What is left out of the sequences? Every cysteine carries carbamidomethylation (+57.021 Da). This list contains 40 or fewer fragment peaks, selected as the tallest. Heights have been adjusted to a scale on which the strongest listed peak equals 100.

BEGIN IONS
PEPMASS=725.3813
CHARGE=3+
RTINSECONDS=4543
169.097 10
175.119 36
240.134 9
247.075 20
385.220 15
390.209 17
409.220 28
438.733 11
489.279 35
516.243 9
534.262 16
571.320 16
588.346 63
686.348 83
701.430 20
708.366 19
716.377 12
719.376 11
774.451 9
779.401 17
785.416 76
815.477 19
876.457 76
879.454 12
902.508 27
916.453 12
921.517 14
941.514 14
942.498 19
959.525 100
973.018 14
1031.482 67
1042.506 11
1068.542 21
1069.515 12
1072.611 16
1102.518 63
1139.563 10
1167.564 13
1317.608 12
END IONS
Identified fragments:
175.119,y1
390.209,y3
489.279,y4
588.346,y5
701.430,y6
815.477,y7
902.508,y8
959.525,y9
1072.611,y10
385.220,b3
571.320,b5
686.348,b6
785.416,b7
916.453,b8
1031.482,b9
516.243,b9++
1102.518,b10
941.514,y9-H2O
942.498,y9-NH3
719.376,prec-H2O+++
247.075,int(MD)
Ranked matches:
- RIDSVDVMDALGSNIVVNTR 99%
Modifications: none; Elemental formula: C90H156N28O32S; Precursor mass error: +2.7 ppm; Bonds covered: 15 of 19; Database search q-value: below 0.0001; Measured neutral mass: 2173.122 Da; Order taken from the database: R1-D3, S4-V5, N18-T19

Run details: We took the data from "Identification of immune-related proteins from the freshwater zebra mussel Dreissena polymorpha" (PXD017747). The sample under study is from Dreissena polymorpha. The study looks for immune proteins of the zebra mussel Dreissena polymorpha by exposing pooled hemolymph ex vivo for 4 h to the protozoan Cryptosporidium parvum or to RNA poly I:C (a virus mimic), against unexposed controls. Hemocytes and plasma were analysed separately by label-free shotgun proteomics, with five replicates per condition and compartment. The protein sample was treated with trypsin for digestion. Acquired on Q Exactive HF.